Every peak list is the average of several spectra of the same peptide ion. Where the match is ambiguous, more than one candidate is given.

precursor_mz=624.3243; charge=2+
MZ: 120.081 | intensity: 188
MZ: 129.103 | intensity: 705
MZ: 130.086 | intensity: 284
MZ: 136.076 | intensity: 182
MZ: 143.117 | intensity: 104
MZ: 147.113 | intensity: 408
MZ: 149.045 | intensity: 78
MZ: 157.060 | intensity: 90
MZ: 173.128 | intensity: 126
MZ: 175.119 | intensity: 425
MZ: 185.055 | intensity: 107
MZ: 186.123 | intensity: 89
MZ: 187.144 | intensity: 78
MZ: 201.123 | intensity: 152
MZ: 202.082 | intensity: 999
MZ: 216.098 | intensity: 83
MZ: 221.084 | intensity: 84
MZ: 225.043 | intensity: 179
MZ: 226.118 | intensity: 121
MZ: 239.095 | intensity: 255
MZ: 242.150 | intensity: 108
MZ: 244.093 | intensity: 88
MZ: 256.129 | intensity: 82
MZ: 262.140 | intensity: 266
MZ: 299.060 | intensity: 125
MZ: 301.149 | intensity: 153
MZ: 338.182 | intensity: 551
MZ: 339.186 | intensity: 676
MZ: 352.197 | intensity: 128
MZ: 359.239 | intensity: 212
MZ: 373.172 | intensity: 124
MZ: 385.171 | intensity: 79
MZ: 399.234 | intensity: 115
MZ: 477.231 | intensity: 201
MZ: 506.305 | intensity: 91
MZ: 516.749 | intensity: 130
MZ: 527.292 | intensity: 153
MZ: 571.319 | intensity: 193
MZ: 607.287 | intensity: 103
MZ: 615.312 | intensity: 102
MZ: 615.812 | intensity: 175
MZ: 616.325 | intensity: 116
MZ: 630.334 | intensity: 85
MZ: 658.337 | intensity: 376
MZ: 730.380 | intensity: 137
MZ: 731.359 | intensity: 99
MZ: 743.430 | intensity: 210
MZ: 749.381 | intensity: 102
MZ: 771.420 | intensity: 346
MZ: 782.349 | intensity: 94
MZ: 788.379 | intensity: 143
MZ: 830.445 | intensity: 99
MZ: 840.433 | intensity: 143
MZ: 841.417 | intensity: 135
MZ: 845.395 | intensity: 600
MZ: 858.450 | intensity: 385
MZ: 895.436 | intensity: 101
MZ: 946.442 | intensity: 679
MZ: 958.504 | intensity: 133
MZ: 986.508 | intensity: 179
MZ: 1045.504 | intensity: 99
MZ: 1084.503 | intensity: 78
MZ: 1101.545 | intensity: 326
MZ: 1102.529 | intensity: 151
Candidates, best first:
1. RIEQMLSQDK | near certain
Calculated mass: 1246.6340 Da
Share of listed intensity explained: 38%
Residues the ladder does not order: R1-E3
Ion assignments:
| m/z | ion |
|---|---|
| 129.103 | y1-H2O |
| 147.113 | y1 |
| 858.450 | b7 |
| 658.337 | b5 |
| 771.420 | b6 |
| 1101.545 | b9 |
| 130.086 | y1-NH3 |
| 262.140 | y2 |
| 743.430 | a6 |
| 477.231 | y4 |
| 986.508 | b8 |
| 615.812 | parent-NH3++ |
| 527.292 | b4 |
| 840.433 | b7-H2O |
| 841.417 | b7-NH3 |
| 958.504 | a8 |
| 373.172 | y3-NH3 |
| 616.325 | parent-NH3++ isotope |
| 399.234 | b3 |
| 830.445 | a7 |
| 630.334 | a5 |
| 1084.503 | b9-NH3 |

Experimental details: This one is from Escherichia coli. The fragments were produced by HCD.